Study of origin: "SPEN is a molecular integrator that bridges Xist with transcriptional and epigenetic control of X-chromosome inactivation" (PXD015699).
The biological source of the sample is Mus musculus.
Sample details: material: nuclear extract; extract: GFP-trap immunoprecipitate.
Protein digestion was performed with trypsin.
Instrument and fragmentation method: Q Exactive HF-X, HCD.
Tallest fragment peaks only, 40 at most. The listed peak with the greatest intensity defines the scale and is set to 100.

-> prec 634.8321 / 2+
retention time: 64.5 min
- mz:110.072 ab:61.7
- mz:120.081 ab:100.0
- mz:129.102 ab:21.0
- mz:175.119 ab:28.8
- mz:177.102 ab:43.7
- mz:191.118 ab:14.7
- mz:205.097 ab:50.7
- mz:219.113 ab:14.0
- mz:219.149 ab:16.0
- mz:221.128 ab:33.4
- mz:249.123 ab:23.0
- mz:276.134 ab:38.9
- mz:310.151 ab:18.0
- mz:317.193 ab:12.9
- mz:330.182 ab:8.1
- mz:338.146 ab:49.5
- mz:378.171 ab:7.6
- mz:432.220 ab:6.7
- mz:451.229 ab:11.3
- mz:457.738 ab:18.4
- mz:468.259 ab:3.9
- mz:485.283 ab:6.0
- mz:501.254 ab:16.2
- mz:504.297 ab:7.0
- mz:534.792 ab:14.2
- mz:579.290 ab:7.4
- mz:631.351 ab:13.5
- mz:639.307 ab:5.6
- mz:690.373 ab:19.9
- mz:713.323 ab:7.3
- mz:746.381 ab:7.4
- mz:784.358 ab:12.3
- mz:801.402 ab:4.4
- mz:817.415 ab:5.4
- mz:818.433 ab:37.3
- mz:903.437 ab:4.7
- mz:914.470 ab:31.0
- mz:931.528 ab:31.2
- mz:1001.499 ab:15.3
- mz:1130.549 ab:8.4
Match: (ac)-SAHLQWMVVR [high]
PTMs: acetylation on the N-terminus
Theoretical neutral mass: 1267.6496 Da
Bonds covered: 6 of 9
From protein: Large ribosomal subunit protein eL28 (Rpl28, P41105)
Species: Mus musculus
Neutral mass: 1267.650 Da
Assignments:
| m/z | ion |
|---|---|
| 110.072 | H immonium |
| 175.119 | y1 |
| 310.151 | a3 |
| 330.182 | internal MVV |
| 338.146 | b3 |
| 451.229 | b4 |
| 504.297 | y4 |
| 534.792 | y8²⁺ |
| 579.290 | b5 |
| 690.373 | y5 |
| 801.402 | y6-NH3 |
| 818.433 | y6 |
Likely also present: GFAFVTFESPADAKDAAR, 3+, precursor 633.98. Ions: b2 205.097, b3 276.134, y3 317.193, y4 432.220, y6 631.351, y7 746.381, y8 817.415, y9 914.470, y10 1001.499, y11 1130.549